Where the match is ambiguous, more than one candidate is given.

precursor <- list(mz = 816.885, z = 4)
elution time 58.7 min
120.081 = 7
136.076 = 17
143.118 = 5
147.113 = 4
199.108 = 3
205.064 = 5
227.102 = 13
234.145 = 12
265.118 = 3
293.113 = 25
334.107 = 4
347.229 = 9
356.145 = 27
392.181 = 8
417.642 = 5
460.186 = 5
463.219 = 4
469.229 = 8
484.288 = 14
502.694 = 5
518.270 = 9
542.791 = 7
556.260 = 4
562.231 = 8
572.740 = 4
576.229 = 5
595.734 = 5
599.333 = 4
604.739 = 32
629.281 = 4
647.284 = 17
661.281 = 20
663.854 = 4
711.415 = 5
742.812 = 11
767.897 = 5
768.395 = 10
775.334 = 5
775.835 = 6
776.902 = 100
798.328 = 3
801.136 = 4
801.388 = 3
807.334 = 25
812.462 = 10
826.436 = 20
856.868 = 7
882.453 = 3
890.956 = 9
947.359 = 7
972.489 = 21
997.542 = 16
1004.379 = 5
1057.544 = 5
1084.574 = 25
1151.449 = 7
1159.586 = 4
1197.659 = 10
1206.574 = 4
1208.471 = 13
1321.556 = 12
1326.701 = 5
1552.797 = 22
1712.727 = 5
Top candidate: M[Oxidation]GEDM[Oxidation]HTIGFGIYEVPEELSGQTNIHLSK (99%)
Calculated mass: 3263.5115 Da; Intensity explained: 90%; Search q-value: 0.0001; From protein: Calpain-2 catalytic subunit (CAPN2, P17655); Protein positions: 422-450; Protein's organism: Homo sapiens; Residues the ladder does not order: M1-G2, D4-T7, P16-E17, G21-Q22, N24-I25
Fragment annotation: immonium F at 120.081 | immonium Y at 136.076 | y1 at 147.113 | int. PE-CO at 199.108 | b2 at 205.064 | int. PE at 227.102 | y2 at 234.145 | int. YE-CO at 265.118 | int. YE at 293.113 | b3 at 334.107 | y3 at 347.229 | int. PEE at 356.145 | int. YEV at 392.181 | b7^2 at 417.642 | int. GIYE at 463.219 | int. PEEL at 469.229 | y4 at 484.288 | b9^2 at 502.694 | y14^3 at 518.270 | y10^2 at 542.791 | int. PEELS at 556.260 | b10^2 at 576.229 | b11-H2O^2 at 595.734 | y11^2 at 599.333 | b11^2 at 604.739 | b12^2 at 661.281 | y12^2 at 663.854 | y6 at 711.415 | b13^2 at 742.812 | y14-H2O^2 at 767.897 | y14-NH3^2 at 768.395 | y14^2 at 776.902 | b14-H2O^2 at 798.328 | b14^2 at 807.334 | y7 at 812.462 | y15^2 at 826.436 | b15^2 at 856.868 | y16^2 at 890.956 | b8 at 947.359 | y17^2 at 972.489 | y9 at 997.542 | b9 at 1004.379 | y19^2 at 1057.544 | y10 at 1084.574 | b10 at 1151.449 | y21^2 at 1159.586 | y11 at 1197.659 | b11 at 1208.471 | b12 at 1321.556 | y12 at 1326.701 | y14 at 1552.797 | b15 at 1712.727

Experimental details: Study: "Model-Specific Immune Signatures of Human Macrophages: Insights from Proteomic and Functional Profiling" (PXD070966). The material is from Homo sapiens. Recorded for this sample: material: PBMC-derived macrophages; treatment: IFN-gamma; dose: 10 ng/mL; time: 48 h; medium: RPMI-1640 with 5% human serum and M-CSF. Peptides were produced with trypsin as the protease. Fragmentation by HCD; spectra measured on Orbitrap Exploris 480.